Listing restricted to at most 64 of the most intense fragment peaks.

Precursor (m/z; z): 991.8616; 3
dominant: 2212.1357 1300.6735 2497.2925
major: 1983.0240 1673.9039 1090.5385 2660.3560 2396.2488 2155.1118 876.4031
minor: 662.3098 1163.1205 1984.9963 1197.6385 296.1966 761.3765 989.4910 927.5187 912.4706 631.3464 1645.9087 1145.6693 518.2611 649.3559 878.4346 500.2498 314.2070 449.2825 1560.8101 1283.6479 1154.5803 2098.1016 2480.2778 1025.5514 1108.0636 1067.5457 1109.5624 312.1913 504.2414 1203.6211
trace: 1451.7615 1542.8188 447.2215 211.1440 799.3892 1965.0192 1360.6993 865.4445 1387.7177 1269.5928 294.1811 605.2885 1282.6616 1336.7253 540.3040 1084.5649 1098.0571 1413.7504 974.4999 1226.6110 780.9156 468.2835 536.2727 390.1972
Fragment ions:
390.1972  y(3) +NEK
504.2414  y(4) +N
605.2885  y(5) +T
662.3098  y(6) +G
761.3765  y(7) +V
876.4031  y(8) +D
989.4910  y(9) +I
1090.5385  y(10) +T
1203.6211  y(11) +I
1300.6735  y(12) +P
1413.7504  y(13) +L
1984.9963  y(18)
2098.1016  y(19) +I
2155.1118  y(20) +G
2212.1357  y(21) +G
1163.1205  y(22)^2 +L
2396.2488  y(23) +A
2497.2925  y(24) +T
2660.3560  y(25) +Y
314.2070  b(3) +LSL
649.3559  b(6) +YTA
1145.6693  b(11)
1560.8101  b(15)
780.9156  b(15)^2
1673.9039  b(16) +L
1282.6616  y(12)-H2O
1283.6479  y(12)-NH3
1098.0571  y(21)-NH3^2
2480.2778  y(24)-NH3
296.1966  b(3)-H2O
631.3464  b(6)-H2O
1542.8188  b(15)-H2O
1645.9087  a(16)
211.1440  int. LP
294.1811  int. PIT-H2O
312.1913  int. PIT
540.3040  int. PITID
Sequence: LSLYTALGGIRPSAC[Carbamidomethyl]LPITIDVGTNNEK
Match confidence: firm
Modifications: carbamidomethylation on C15 | Mass error: -0.4 ppm | Backbone bonds with an ion: 20 of 27 | Order not shown by the fragments: L1-L3, P12-C15, N26-K28

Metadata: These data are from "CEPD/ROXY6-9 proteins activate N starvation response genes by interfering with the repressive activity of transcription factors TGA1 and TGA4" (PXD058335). Sample: Arabidopsis thaliana. Sample details: strain: Col-0; material: root; treatment: biotin 150 µM, 1 h; extract: streptavidin pull-down of biotinylated proteins. Protease: trypsin. The instrument used was Q Exactive HF. The peak lists were processed by MaxQuant, which moves fragments of known charge to their 1+ m/z.